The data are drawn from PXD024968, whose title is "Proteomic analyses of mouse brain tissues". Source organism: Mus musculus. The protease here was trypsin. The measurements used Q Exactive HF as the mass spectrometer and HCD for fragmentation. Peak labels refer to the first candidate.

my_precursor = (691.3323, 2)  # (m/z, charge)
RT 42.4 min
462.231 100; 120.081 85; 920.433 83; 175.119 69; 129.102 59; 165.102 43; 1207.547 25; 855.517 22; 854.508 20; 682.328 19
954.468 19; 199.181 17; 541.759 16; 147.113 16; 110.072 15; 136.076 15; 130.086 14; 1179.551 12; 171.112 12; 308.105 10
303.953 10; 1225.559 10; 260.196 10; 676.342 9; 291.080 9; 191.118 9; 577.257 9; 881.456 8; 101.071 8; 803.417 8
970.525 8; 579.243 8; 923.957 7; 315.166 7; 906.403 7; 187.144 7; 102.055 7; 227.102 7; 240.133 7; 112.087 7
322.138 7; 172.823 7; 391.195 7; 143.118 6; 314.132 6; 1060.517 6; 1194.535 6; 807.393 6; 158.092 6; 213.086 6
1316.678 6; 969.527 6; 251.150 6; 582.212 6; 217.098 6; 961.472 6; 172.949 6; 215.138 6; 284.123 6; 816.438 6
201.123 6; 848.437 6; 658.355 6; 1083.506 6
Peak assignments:
175.12	y1 +R
391.20	y3 +SE
462.23	y4 +A
577.26	y5 +D
803.42	y7 +LL
1060.52	y9 +QE
171.11	b2 +VA
322.14	b3 +E[Cation:Na]
579.24	b5 +QE
920.43	b8 +LLD
1207.55	b11 +ASE
158.09	y1-NH3
1194.54	y10-NH3
143.12	a2
1179.55	a11
682.33	prec-H2O++
101.07	Q immonium
102.06	E immonium
112.09	R-NH3 immonium
Peptide: VAEQELLDASER plus a sodium ion in place of a proton (+21.982 Da), site not determined [90%]
Taxon: Mus musculus